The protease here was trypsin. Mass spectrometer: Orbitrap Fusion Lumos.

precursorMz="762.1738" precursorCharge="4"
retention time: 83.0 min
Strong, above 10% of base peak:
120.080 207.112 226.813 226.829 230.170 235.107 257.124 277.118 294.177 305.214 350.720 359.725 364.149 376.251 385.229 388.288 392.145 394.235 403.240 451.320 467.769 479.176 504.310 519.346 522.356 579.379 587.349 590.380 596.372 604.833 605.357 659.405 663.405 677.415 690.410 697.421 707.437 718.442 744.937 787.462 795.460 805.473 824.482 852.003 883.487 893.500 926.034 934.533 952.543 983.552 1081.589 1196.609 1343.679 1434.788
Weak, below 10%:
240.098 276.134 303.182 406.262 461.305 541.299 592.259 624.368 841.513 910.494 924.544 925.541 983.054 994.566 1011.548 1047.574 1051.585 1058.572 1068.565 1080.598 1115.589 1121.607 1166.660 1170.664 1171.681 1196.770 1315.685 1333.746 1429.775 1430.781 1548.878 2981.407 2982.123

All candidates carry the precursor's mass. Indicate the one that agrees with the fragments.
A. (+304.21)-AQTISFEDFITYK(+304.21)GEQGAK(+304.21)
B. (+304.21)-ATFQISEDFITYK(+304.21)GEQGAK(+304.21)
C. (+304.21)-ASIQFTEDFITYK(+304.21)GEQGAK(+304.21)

The answer is (+304.21)-AQTISFEDFITYK(+304.21)GEQGAK(+304.21), option A. Matched b and y ion counts: 21 for A, 18 for B and 17 for C.

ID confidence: firm
Fragment ions: y1 (451.32) | y2 (522.36) | y3 (579.38) | y4 (707.44) | y6 (893.50) | y7^2+ (663.41) | y8^2+ (744.94) | y9^2+ (795.46) | y10^2+ (852.00) | y11^2+ (925.54) | y12^2+ (983.05) | y13^2+ (1047.57) | b1 (376.25) | b2 (504.31) | b3 (605.36) | b4 (718.44) | b5 (805.47) | b6 (952.54) | b7 (1081.59) | b8 (1196.61) | b9 (1343.68) | y4-NH3 (690.41) | b3-H2O (587.35) | b5-H2O (787.46) | b6-H2O (934.53) | a6 (924.54) | a9 (1315.69) | int(SF-CO) (207.11) | int(SF) (235.11) | int(QGA) (257.12) | int(FE) (277.12) | int(SFE) (364.15) | int(FED) (392.15) | int(SFED) (479.18) | int(YK(+304.21)) (596.37) | int(TYK(+304.21)) (697.42) | imm. F (120.08) | whole tag (305.21) | y12^2+ iso1 (983.55)